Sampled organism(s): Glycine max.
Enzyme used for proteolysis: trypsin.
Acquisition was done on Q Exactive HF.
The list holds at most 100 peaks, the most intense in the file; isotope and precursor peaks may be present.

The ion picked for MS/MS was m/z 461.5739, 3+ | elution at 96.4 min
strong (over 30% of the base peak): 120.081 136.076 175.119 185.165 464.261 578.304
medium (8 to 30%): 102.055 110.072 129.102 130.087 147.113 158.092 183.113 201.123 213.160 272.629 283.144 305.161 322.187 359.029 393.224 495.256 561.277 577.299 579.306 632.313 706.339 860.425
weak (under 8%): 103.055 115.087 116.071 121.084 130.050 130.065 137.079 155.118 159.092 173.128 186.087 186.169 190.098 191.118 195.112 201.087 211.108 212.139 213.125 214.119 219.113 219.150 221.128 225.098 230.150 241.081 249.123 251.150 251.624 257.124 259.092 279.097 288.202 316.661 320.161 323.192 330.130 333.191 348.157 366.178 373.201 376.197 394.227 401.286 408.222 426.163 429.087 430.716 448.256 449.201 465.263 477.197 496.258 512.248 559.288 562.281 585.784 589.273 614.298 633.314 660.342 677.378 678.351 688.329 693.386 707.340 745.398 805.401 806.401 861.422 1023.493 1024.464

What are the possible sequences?
LVFYDLHSGGFK
ID confidence: firm

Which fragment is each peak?
imm. H at 110.07, imm. F at 120.08, imm. F 13C at 121.08, y1-H2O at 129.10, y1-NH3 at 130.09, imm. Y at 136.08, imm. Y 13C at 137.08, y1 at 147.11, a2 at 185.17, a2 13C at 186.17, b2 at 213.16, y6 2+ at 316.66, y3-H2O at 333.19, int. DLH at 366.18, y7 2+ at 373.20, y4 at 408.22, int. FYD at 426.16, y8 2+ at 430.72, y5 at 495.26, y5 13C at 496.26, y9 2+ at 512.25, y10 2+ at 585.78, y6-H2O at 614.30, y6 at 632.31, y6 13C at 633.31, y7 at 745.40, y8 at 860.43, y8 13C at 861.42, y9 at 1023.49
Probably co-isolated: KTFAEEVNAAFR, 3+, precursor 461.57. Ions: y1 at 175.12, b2 at 230.15, y2 at 322.19, y3 at 393.22, b4 at 448.26, y4 at 464.26, b5 at 577.30, y5 at 578.30, b6 at 706.34